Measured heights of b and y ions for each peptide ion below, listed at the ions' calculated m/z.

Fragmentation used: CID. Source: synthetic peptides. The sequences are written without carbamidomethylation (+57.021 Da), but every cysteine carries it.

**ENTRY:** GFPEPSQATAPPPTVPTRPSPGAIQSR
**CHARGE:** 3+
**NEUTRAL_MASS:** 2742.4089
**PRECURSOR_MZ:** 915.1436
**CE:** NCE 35
#Ion m/z | Abundance | Annotation
431.193 | 1 | b4
633.849 | 8 | y12^2
683.383 | 1 | y13^2
743.336 | 2 | b7
782.434 | 6 | y15^2
814.373 | 4 | b8
815.437 | 1 | y8
830.960 | 4 | y16^2
879.487 | 100 | y17^2
965.529 | 25 | y19^2
986.458 | 11 | b10
1001.047 | 19 | y20^2
1065.077 | 4 | y21^2
1108.593 | 2 | y22^2
1157.119 | 33 | y23^2
1221.640 | 2 | y24^2
1270.167 | 4 | y25^2
1477.732 | 1 | b15
END

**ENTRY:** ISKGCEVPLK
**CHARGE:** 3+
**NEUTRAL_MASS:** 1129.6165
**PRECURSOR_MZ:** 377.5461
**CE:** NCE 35
#Ion m/z | Abundance | Annotation
147.113 | 2 | y1
201.123 | 2 | b2
338.160 | 2 | b6^2
357.250 | 12 | y3
387.694 | 2 | b7^2
436.221 | 1 | b8^2
456.318 | 2 | y4
465.758 | 17 | y8^2
492.763 | 2 | b9^2
509.273 | 100 | y9^2
675.313 | 2 | b6
802.413 | 1 | y7
END

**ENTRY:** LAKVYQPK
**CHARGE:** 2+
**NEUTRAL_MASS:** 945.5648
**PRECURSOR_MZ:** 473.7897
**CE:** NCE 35
#Ion m/z | Abundance | Annotation
185.128 | 4 | b2
244.166 | 14 | y2
313.223 | 8 | b3
372.224 | 3 | y3
381.729 | 100 | y6^2
412.292 | 27 | b4
417.248 | 32 | y7^2
535.287 | 46 | y4
575.355 | 3 | b5
634.356 | 55 | y5
703.414 | 10 | b6
762.451 | 17 | y6
833.488 | 3 | y7
END

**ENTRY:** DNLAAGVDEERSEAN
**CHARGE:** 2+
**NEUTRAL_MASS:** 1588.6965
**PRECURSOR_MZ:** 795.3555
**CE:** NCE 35
#Ion m/z | Abundance | Annotation
230.077 | 3 | b2
333.140 | 1 | y3
343.161 | 12 | b3
414.198 | 13 | b4
420.173 | 4 | y4
485.235 | 15 | b5
542.257 | 5 | b6
576.274 | 15 | y5
585.773 | 1 | b11^2
588.760 | 1 | y11^2
624.279 | 33 | y12^2
629.289 | 2 | b12^2
641.325 | 16 | b7
680.821 | 12 | y13^2
693.810 | 23 | b13^2
705.316 | 11 | y6
729.329 | 100 | b14^2
737.842 | 5 | y14^2
756.352 | 5 | b8
834.359 | 11 | y7
885.395 | 5 | b9
949.386 | 63 | y8
1014.437 | 7 | b10
1048.454 | 11 | y9
1105.476 | 54 | y10
1170.539 | 16 | b11
1176.513 | 36 | y11
1247.550 | 17 | y12
1257.571 | 5 | b12
1386.613 | 23 | b13
1457.650 | 4 | b14
END

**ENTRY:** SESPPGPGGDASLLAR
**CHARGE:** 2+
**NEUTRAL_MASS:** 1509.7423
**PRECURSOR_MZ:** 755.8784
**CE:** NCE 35
#Ion m/z | Abundance | Annotation
555.241 | 1 | b6
555.799 | 5 | y12^2
604.325 | 100 | y13^2
630.393 | 2 | y6
647.841 | 36 | y14^2
802.442 | 1 | y8
956.516 | 6 | y10
1013.537 | 3 | y11
1110.590 | 9 | y12
1207.643 | 1 | y13
END

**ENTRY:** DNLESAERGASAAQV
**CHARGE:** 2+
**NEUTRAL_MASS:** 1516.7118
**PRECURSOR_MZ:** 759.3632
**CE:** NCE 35
#Ion m/z | Abundance | Annotation
230.077 | 2 | b2
246.145 | 9 | y2
317.182 | 14 | y3
343.161 | 3 | b3
388.219 | 4 | y4
444.730 | 2 | y9^2
458.212 | 7 | b8^2
472.204 | 10 | b4
475.251 | 18 | y5
480.249 | 1 | y10^2
486.723 | 7 | b9^2
522.241 | 1 | b10^2
523.765 | 2 | y11^2
546.288 | 3 | y6
559.236 | 4 | b5
565.757 | 2 | b11^2
588.286 | 6 | y12^2
601.276 | 11 | b12^2
603.310 | 8 | y7
630.273 | 5 | b6
636.794 | 35 | b13^2
644.828 | 55 | y13^2
700.824 | 83 | b14^2
701.850 | 100 | y14^2
888.453 | 6 | y9
915.417 | 15 | b8
959.490 | 7 | y10
972.438 | 6 | b9
1043.475 | 63 | b10
1046.522 | 9 | y11
1130.507 | 23 | b11
1175.565 | 2 | y12
1201.544 | 55 | b12
1272.582 | 45 | b13
END

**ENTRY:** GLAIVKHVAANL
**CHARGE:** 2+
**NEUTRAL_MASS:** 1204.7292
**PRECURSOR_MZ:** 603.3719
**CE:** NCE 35
#Ion m/z | Abundance | Annotation
171.113 | 4 | b2
242.150 | 50 | b3
246.145 | 23 | y2
291.702 | 2 | b6^2
317.182 | 13 | y3
355.234 | 37 | b4
360.232 | 4 | b7^2
376.724 | 4 | y7^2
388.219 | 13 | y4
409.766 | 7 | b8^2
426.259 | 24 | y8^2
445.285 | 13 | b9^2
454.302 | 38 | b5
480.803 | 45 | b10^2
482.801 | 39 | y9^2
487.287 | 24 | y5
518.319 | 73 | y10^2
537.825 | 100 | b11^2
574.861 | 57 | y11^2
582.397 | 22 | b6
624.346 | 28 | y6
719.456 | 24 | b7
752.441 | 73 | y7
818.525 | 76 | b8
851.510 | 95 | y8
889.562 | 68 | b9
960.599 | 70 | b10
964.594 | 21 | y9
1035.631 | 11 | y10
1074.642 | 2 | b11
END